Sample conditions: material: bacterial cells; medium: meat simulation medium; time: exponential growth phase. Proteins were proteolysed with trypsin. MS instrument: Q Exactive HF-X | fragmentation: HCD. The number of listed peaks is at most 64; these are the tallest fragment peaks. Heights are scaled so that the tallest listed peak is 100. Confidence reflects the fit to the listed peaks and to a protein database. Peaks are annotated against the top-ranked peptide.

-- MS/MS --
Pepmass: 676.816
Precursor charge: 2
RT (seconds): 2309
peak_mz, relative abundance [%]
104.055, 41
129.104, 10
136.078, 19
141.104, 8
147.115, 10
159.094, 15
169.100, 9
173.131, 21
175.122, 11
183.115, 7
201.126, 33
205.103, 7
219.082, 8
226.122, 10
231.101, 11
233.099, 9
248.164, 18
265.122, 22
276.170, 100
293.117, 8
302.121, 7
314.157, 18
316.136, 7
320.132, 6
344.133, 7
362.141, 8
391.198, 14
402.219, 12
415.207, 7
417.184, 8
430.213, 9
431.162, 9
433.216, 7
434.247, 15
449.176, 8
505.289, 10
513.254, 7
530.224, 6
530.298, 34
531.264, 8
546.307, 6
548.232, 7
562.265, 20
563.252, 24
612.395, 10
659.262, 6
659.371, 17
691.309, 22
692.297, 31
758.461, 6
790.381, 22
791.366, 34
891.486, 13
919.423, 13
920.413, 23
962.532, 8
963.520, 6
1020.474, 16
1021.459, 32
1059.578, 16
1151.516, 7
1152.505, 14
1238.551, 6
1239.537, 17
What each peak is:
y1	175.122
y2	276.170
y3	391.198
y5	563.252
y6	692.297
y7	791.366
y8	920.413
y9	1021.459
y10	1152.505
y11	1239.537
b2	201.126
b4	433.216
b5	562.265
b7	790.381
b2-18	183.115
b3-18	314.157
b4-18	415.207
a2	173.131
internal-MT-28	205.103
internal-SM	219.082
internal-TE	231.101
internal-MT	233.099
internal-SMT-18	302.121
internal-SMT	320.132
internal-SMTE	449.176
imm(M)	104.055
Proposed peptide: ISMTEVEGDN(deam)TR - 0.99
Share of listed intensity explained: 55%; Cleavages seen: 10 of 11; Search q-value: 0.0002; Protein match: Pyruvate kinase (pyk, A0AAW9JYQ7); Protein's organism: Carnobacterium maltaromaticum; Order not fixed by the main ion series: G8-D9